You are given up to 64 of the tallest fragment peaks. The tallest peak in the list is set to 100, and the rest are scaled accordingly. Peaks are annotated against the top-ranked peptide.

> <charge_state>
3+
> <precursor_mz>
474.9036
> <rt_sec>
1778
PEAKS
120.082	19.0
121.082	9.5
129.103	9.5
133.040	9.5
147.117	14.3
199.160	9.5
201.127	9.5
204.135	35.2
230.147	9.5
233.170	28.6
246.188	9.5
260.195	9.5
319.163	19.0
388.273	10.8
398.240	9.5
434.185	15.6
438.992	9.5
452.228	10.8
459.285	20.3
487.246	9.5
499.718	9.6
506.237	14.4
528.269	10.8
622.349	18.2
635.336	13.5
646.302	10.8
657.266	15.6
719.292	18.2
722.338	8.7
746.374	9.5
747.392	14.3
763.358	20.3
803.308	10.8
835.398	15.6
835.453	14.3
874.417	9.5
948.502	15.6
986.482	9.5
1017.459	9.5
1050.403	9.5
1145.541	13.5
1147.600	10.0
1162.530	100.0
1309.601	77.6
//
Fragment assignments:
1162.53 → y9
1309.60 → y10
459.29 → y4
120.08 → Imm-F
622.35 → y5
646.30 → y10-H2O++
230.15 → y4++
260.20 → y2
874.42 → y7
Suggested sequence: LFC[Carbamidomethyl]QDHYAQLK
Conf.: very likely, 85%
Mods: carbamidomethylation on C3
Molecular formula: C64H95N17O18S
Calculated monoisotopic mass: 1421.6762 Da
Bond coverage: 6 of 10
Organism: Pan troglodytes
Order not fixed by the main ion series: C3-Q4, D5-H6, A8-Q9, L10-K11

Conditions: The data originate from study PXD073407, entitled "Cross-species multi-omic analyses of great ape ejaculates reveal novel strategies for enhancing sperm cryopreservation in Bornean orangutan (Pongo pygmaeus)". Species listed for the study: Pan troglodytes and Pongo pygmaeus. Sample conditions: material: sperm cells. Cleaved with trypsin. The data come from Orbitrap Fusion.